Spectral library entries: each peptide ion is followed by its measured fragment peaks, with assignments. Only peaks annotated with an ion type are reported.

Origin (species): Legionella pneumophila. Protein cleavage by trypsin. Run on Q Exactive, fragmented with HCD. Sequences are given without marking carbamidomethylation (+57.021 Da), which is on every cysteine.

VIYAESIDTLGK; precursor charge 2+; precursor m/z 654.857
129.102 (2) [y1-H2O] 136.076 (38) [immonium Y] 147.113 (3) [y1] 185.165 (100) [a2] 186.124 (2) [y2-H2O] 201.087 (2) [int AE] 204.134 (8) [y2] 207.113 (17) [int YA-CO]
213.160 (45) [b2] 235.108 (16) [int YA] 249.160 (4) [int IY-CO] 277.155 (3) [int IY] 317.218 (5) [y3] 364.150 (5) [int YAE] 376.223 (10) [b3] 417.198 (3) [int SIDT]
418.266 (11) [y4] 533.293 (12) [y5] 646.377 (6) [y6] 733.409 (20) [y7] 844.441 (6) [y8-H2O] 862.452 (28) [y8] 933.489 (32) [y9] 1078.540 (3) [y10-H2O]
1096.552 (59) [y10]
Posterior probability: 99%

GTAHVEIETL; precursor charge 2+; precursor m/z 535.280
102.055 (21) [immonium E] 110.072 (34) [immonium H] 132.102 (93) [y1] 209.103 (8) [int AH] 213.087 (10) [int ET-H2O] 215.139 (25) [y2-H2O] 231.097 (7) [int ET] 233.149 (100) [y2]
243.134 (9) [int EI] 339.177 (12) [a4] 344.181 (8) [y3-H2O] 366.177 (7) [int HVE] 367.172 (26) [b4] 437.214 (6) [int AHVE] 438.246 (16) [a5] 466.241 (45) [b5]
567.288 (9) [a6] 577.273 (9) [b6-H2O] 595.283 (72) [b6] 680.373 (14) [a7] 690.356 (10) [b7-H2O] 708.367 (50) [b7] 809.415 (12) [a8] 819.399 (9) [b8-H2O]
837.410 (55) [b8] 920.447 (18) [b9-H2O] 938.457 (10) [b9]
Posterior probability: 99%

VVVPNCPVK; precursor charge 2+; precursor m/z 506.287
129.102 (12) [y1-H2O] 130.086 (5) [y1-NH3] 147.113 (13) [y1] 171.149 (80) [a2] 199.144 (100) [b2] 298.212 (6) [b3] 343.234 (13) [y3] 357.683 (21) [y6++]
372.133 (16) [int PNC] 407.218 (5) [y7++] 471.202 (5) [int VPNC] 503.264 (10) [y4] 568.254 (5) [int PNCPV] 617.307 (8) [y5] 714.360 (97) [y6] 813.429 (47) [y7]
Posterior probability: 99%

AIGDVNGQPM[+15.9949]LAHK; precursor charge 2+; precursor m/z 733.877
101.072 (25) [immonium Q] 110.072 (16) [immonium H] 129.103 (23) [y1-H2O] 147.113 (19) [y1] 157.134 (100) [a2] 185.129 (52) [b2] 242.150 (19) [b3] 272.124 (15) [int GDV]
284.172 (20) [y2] 329.182 (29) [a4] 357.177 (35) [b4] 428.251 (16) [a5] 456.246 (13) [b5] 648.384 (38) [y6-CH4SO] 712.382 (81) [y6] 833.465 (14) [y8-CH4SO]
897.463 (28) [y8] 947.507 (26) [y9-CH4SO] 1011.506 (34) [y9] 1110.574 (12) [y10] 1218.624 (15) [y12-CH4SO] 1282.623 (14) [y12]
Posterior probability: 99%